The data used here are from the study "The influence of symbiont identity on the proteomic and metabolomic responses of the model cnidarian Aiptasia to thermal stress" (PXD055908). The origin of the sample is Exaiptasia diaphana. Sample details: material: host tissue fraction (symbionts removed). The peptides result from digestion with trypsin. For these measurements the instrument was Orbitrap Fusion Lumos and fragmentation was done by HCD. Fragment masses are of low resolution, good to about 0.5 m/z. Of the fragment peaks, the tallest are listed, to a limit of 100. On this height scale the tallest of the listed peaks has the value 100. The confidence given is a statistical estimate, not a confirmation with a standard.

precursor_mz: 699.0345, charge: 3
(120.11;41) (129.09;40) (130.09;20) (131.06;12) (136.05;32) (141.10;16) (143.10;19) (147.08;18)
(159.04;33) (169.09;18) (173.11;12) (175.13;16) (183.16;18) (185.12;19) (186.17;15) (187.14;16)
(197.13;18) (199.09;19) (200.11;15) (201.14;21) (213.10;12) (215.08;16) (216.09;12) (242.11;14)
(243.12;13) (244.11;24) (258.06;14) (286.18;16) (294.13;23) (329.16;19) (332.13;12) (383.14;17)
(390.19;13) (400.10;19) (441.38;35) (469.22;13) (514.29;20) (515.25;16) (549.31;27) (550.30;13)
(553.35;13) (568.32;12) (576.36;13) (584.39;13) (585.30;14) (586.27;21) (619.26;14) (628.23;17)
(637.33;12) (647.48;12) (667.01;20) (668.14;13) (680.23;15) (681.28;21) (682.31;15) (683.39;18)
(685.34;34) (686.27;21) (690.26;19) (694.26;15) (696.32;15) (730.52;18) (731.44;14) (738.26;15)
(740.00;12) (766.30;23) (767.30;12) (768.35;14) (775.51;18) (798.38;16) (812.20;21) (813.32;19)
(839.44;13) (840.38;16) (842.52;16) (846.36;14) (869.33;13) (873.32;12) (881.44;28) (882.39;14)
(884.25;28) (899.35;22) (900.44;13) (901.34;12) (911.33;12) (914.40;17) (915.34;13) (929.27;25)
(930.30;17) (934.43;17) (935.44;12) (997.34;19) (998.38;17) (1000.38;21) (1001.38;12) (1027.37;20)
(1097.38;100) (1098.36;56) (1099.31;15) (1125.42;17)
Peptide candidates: {"KITD[Carbamidomethyl]AVITVPAYFNDSQR": "45%", "[Carbamidomethyl]-KITDAVITVPAYFNDSQR": "30%"}
Localization is not certain.
Measured neutral mass: 2094.082 Da
Fragment ions, taking the likeliest candidate: F immonium (120.11), Y immonium (136.05), y1 (175.13), b2 (242.11), b4 2+ (258.06), y3 (390.19), y9 2+ (549.31), b5 (586.27), y5 (619.26), b6 (685.34), y6 (766.30), y6 13C (767.30), b7 (798.38), b8-H2O (881.44), y7-H2O (911.33), y7 (929.27), y7 13C (930.30), y8 (1000.38), y8 13C (1001.38), y9 (1097.38), y9 13C (1098.36)